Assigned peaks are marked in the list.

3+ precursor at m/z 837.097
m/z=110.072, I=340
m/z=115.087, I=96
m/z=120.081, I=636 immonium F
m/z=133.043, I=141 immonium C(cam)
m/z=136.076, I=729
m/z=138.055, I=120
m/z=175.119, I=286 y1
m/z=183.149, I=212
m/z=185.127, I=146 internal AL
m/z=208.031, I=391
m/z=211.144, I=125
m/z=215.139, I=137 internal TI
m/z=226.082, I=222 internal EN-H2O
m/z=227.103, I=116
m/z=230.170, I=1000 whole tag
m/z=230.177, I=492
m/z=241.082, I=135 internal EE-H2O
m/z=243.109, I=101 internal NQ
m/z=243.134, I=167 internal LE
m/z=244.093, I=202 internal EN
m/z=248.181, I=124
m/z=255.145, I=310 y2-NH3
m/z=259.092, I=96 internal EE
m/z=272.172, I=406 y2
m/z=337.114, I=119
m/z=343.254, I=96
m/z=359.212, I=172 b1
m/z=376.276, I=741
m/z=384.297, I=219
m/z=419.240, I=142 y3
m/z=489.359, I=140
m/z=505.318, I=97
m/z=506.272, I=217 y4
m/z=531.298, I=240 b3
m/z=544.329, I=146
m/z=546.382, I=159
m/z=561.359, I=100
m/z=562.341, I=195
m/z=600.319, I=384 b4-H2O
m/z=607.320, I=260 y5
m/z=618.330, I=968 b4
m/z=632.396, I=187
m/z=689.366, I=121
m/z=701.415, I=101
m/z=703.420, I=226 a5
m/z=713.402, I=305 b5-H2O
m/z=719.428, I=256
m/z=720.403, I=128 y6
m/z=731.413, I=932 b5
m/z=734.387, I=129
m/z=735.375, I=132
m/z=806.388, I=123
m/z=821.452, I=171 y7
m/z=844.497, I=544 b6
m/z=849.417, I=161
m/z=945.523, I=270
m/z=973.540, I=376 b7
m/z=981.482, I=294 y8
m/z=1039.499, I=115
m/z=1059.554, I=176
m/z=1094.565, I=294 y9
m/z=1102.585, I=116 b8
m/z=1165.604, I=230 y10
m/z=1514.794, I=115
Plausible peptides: {"[TMT6plex]-EATSILEENQALC[Carbamidomethyl]TITSFPR": "firm, 99%"}
Modifications: a TMT 6/10/11-plex tag on the N-terminus and carbamidomethylation on C13
Calculated mass: 2508.2733 Da
Backbone bonds with an ion: 17 of 19
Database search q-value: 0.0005
Protein match: Glutamate--cysteine ligase catalytic subunit (GCLC, P48506)
Protein positions: 130-149
Order not shown by the fragments: A2-T3, N9-Q10

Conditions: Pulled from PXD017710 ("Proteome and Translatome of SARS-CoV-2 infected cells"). The biological source of the sample is Homo sapiens. Sample conditions: run type: fraction series; material: cells; fraction: 4. Protein cleavage by trypsin. Instrument = Q Exactive HF; fragmentation = HCD.